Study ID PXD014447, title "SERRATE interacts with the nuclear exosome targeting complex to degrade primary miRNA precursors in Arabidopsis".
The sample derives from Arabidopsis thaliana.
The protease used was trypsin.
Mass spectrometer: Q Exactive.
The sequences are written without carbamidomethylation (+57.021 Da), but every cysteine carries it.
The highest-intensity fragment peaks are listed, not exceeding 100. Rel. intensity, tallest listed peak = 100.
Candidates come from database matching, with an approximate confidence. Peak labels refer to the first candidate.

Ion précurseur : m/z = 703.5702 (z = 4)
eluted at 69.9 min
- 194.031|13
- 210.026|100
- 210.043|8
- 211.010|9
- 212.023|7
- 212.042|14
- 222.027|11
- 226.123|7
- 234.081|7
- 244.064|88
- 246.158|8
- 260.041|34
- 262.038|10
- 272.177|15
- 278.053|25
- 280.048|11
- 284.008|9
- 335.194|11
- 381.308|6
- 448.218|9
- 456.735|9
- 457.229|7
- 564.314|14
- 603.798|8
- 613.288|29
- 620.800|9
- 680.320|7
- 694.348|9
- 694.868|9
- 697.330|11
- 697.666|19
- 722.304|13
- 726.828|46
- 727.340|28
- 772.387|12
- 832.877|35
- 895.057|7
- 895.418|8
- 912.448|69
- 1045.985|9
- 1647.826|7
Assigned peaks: 246.158 [y2 +AR] | 620.800 [y10^2] | 726.828 [y12^2 +PD] | 832.877 [y14^2 +PD] | 697.330 [y18^3] | 895.057 [y23^3] | 722.304 [b6] | 680.320 [b12^2] | 226.123 [b2-H2O] | 697.666 [y18^3+i]
Likeliest peptide: KDGEYEPAEKPDPDTDYMRAQEAR (confidence 90%)
Mods: none
Chemical formula: C118H179N33O45S
Matched intensity: 21%
Bonds covered: 6 of 23